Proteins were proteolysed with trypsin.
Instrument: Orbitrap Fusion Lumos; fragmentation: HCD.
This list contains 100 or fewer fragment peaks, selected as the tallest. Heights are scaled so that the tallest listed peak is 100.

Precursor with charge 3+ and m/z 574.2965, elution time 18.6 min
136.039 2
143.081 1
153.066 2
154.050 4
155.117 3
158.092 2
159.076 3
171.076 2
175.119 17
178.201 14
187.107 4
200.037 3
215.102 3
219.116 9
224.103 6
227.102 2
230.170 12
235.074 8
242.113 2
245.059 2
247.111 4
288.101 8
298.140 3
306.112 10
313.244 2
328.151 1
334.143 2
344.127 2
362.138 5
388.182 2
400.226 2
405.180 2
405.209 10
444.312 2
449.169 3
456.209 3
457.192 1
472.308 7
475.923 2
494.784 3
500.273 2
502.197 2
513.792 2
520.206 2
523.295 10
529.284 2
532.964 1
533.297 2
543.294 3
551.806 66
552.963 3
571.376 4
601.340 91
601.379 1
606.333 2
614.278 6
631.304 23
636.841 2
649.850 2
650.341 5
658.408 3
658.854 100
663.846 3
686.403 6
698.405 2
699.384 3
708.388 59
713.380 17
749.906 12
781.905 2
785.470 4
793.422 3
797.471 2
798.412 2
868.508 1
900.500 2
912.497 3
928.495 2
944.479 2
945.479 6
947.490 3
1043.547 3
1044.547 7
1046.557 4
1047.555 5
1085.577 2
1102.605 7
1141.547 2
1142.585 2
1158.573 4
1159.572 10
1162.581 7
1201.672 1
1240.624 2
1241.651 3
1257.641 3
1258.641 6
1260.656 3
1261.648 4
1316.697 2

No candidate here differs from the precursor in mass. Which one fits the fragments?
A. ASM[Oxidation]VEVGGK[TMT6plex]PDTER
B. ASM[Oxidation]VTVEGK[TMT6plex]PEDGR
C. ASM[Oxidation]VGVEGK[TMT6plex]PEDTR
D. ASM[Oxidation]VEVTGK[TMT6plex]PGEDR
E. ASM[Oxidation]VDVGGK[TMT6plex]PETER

E: ASM[Oxidation]VDVGGK[TMT6plex]PETER. Tally of matched b and y ions: 9 for A, 8 for B, 8 for C, 8 for D and 16 for E.

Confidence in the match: confident
Interpreted peaks: 158.09 is y1-NH3+, 159.08 is b2+, 175.12 is y1+, 187.11 is VD-CO internal, 215.10 is VD internal, 219.12 is M[Oxidation]V-CO internal, 227.10 is PE internal, 230.17 is whole tag, 235.07 is SM[Oxidation] internal, 242.11 is b3-CH4SO+, 247.11 is M[Oxidation]V internal, 288.10 is b3-H2O+, 306.11 is b3+, 328.15 is PET internal, 334.14 is SM[Oxidation]V internal, 362.14 is M[Oxidation]VD internal, 388.18 is y3-NH3+, 405.18 is b4+, 405.21 is y3+, 449.17 is SM[Oxidation]VD internal, 456.21 is b5-CH4SO+, 457.19 is PETE internal, 472.31 is GGK[TMT6plex] internal, 494.78 is y6++, 502.20 is b5-H2O+, 520.21 is b5+, 523.30 is y7++, 543.29 is y8-NH3++, 551.81 is y8++, 552.96 is parent-CH4SO+++, 571.38 is VGGK[TMT6plex] internal, 601.34 is y9++, 614.28 is y5-NH3+, 631.30 is y5+, 649.85 is y10-H2O++, 650.34 is y10-NH3++, 658.85 is y10++, 699.38 is y11-H2O++, 708.39 is y11++, 749.91 is y12-CH4SO++, 781.91 is y12++, 1085.58 is y8-NH3+, 1102.61 is y8+, 1201.67 is y9+